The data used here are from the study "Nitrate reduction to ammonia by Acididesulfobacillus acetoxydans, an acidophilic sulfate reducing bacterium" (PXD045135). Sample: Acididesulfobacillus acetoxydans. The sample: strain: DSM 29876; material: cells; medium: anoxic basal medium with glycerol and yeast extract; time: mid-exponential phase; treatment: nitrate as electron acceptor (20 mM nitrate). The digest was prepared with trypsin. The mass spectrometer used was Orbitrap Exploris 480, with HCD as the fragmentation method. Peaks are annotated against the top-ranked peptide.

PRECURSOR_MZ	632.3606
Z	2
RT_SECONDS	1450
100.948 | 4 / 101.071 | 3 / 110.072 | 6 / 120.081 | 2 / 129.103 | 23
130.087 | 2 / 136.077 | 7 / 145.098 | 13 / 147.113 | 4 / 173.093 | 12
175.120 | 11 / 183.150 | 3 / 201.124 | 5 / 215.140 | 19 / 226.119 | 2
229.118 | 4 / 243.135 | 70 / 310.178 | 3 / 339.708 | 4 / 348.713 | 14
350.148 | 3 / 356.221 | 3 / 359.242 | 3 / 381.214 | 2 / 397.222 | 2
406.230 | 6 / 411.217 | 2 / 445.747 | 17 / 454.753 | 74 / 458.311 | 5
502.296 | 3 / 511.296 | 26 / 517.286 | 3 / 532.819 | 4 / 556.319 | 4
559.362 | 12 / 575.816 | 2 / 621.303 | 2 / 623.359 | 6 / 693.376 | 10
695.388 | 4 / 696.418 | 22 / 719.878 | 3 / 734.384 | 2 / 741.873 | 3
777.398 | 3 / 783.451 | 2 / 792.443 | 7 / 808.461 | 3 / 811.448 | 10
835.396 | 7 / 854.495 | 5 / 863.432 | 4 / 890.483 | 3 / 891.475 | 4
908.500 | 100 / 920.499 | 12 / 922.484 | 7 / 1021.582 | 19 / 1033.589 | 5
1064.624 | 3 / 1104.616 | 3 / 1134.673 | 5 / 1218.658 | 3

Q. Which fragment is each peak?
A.
| m/z | ion |
|---|---|
| 175.12 | y1+ +R |
| 359.24 | y3+ +AI |
| 458.31 | y4+ +V |
| 559.36 | y5+ +T |
| 696.42 | y6+ +H |
| 348.71 | y6++ |
| 811.45 | y7+ +D |
| 406.23 | y7++ |
| 908.50 | y8+ +P |
| 454.75 | y8++ |
| 1021.58 | y9+ +I |
| 511.30 | y9++ |
| 575.82 | y10++ +E |
| 243.14 | b2+ +LE |
| 356.22 | b3+ +I |
| 339.71 | y6-H2O++ |
| 397.22 | y7-H2O++ |
| 890.48 | y8-H2O+ |
| 891.48 | y8-NH3+ |
| 445.75 | y8-H2O++ |
| 502.30 | y9-H2O++ |
| 215.14 | a2+ |
| 623.36 | precursor-H2O++ |
| 201.12 | internal-TV |
| 350.15 | internal-PDH |
| 621.30 | internal-PDHTVA |
| 110.07 | Imm-H |

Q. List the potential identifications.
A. LEIPDHTVAIR - 0.99

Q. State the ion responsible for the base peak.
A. That peak, m/z 908.500, is y8+: the last 8 residues (PDHTVAIR), charge 1+.

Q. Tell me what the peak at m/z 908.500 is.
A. For m/z 908.500, the assignment is y8+: the last 8 residues (PDHTVAIR), charge 1+.

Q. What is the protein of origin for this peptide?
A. Acetate kinase (ackA, A0A8S0Y446), residues 55 to 65.

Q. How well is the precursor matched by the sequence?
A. theoretical_mz=632.3564; error=+6.6 ppm.